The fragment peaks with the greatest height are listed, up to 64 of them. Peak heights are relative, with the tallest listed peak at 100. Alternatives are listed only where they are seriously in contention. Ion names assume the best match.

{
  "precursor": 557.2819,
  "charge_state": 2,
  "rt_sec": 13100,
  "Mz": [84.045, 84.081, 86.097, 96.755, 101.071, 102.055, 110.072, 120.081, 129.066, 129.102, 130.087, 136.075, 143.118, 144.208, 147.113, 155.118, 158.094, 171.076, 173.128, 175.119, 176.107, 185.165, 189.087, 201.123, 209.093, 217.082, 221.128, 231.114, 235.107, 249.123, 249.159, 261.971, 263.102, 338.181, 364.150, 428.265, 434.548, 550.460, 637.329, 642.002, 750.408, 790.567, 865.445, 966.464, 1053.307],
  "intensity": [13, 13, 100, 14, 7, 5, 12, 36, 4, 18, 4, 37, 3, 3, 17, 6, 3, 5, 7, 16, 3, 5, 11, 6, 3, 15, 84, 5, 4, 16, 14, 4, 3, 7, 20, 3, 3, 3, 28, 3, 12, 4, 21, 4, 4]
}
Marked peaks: {"84.045": "imm E-18", "86.097": "imm L/I", "102.055": "imm E", "120.081": "imm F", "136.075": "imm Y", "158.094": "y1-17", "175.119": "y1", "221.128": "a2", "231.114": "b2-18", "235.107": "int. FD-28", "249.123": "b2", "263.102": "int. FD", "338.181": "y2", "364.150": "b3", "637.329": "y5", "750.408": "y6", "865.445": "y7"}
Best candidate: TFDLGIEYR [near certain, 99%]
Molecular formula: C51H76N12O16
Calculated mass: 1112.5502 Da
Error: -0.9 ppm
Intensity explained: 67%
Cleavages seen: 5 of 8
Protein match: Isocitrate dehydrogenase [NADP] (TRIADDRAFT_35221, B3RKG9)
Position in protein: 24-32

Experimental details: The sample comes from Trichoplax sp. H2. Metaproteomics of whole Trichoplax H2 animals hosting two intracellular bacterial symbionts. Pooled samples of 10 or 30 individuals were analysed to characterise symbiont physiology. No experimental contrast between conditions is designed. Recorded for this sample: material: whole animals. The peptides come from proteins digested with trypsin. Instrument = Q Exactive; fragmentation = HCD.